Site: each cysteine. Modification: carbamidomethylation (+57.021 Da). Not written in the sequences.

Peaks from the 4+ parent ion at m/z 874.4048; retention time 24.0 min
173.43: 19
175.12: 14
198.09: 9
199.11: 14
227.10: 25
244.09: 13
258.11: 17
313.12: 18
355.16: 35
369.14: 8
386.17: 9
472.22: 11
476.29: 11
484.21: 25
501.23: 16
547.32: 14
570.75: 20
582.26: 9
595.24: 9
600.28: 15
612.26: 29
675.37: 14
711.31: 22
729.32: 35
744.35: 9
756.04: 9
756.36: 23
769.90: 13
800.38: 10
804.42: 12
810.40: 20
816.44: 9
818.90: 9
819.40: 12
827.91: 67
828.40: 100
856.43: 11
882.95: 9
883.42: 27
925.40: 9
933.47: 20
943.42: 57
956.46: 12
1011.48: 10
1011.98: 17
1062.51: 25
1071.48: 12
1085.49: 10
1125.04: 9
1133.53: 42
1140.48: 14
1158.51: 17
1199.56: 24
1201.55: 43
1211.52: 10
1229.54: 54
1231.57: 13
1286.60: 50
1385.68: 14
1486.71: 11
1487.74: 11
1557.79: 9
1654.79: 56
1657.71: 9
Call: EQRGEEVDQSAPEQEQPATVSHEEEQASTIR - confident
Formula: C141H224N44O60
Precursor error: +2.0 ppm
Share of listed intensity explained: 82%
Bond coverage: 21 of 30
Protein match: Band 4.1-like protein 3 (Epb41l3, Q9WV92)
Protein positions: 747-777
Organism: Mus musculus
Observed mass: 3493.590 Da
Residues whose order the peaks leave open: E1-Q2, R3-E5, P12-Q14, E15-Q16, P17-A18, S28-I30
Fragment assignments:
173.43: 19 unassigned
175.12: 14 y1+
198.09: 9 unassigned
199.11: 14 internal-PE-CO
227.10: 25 internal-PE
244.09: 13 internal-DQ
258.11: 17 b2+
313.12: 18 unassigned
355.16: 35 internal-PEQ
369.14: 8 unassigned
386.17: 9 internal-QEQ
472.22: 11 b8++
476.29: 11 y4+
484.21: 25 internal-PEQE
501.23: 16 unassigned
547.32: 14 y5+
570.75: 20 b10-H2O++
582.26: 9 b5-H2O+
595.24: 9 unassigned
600.28: 15 b5+
612.26: 29 internal-PEQEQ
675.37: 14 y6+
711.31: 22 b6-H2O+
729.32: 35 b6+
744.35: 9 unassigned
756.04: 9 y20+++
756.36: 23 unassigned
769.90: 13 unassigned
800.38: 10 unassigned
804.42: 12 y7+
810.40: 20 unassigned
816.44: 9 unassigned
818.90: 9 y15-H2O++
819.40: 12 y15-NH3++
827.91: 67 y15++
828.40: 100 b7+
856.43: 11 unassigned
882.95: 9 unassigned
883.42: 27 y16-NH3++
925.40: 9 b8-H2O+
933.47: 20 y8+
943.42: 57 b8+
956.46: 12 y17++
1011.48: 10 y18-H2O++
1011.98: 17 y18-NH3++
1062.51: 25 y9+
1071.48: 12 b9+
1085.49: 10 unassigned
1125.04: 9 y20-NH3++
1133.53: 42 y20++
1140.48: 14 b10-H2O+
1158.51: 17 b10+
1199.56: 24 y10+
1201.55: 43 a11+
1211.52: 10 b11-H2O+
1229.54: 54 b11+
1231.57: 13 unassigned
1286.60: 50 y11+
1385.68: 14 y12+
1486.71: 11 y13+
1487.74: 11 unassigned
1557.79: 9 unassigned
1654.79: 56 y15+
1657.71: 9 unassigned

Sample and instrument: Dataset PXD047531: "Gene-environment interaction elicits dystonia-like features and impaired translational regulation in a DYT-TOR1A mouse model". The sample derives from Mus musculus. Recorded for this sample: material: cerebral cortex; treatment: naive (no nerve injury); fraction: 5. Cleavage enzyme: trypsin. Tandem mass spectra were obtained on Orbitrap Fusion by means of HCD fragmentation.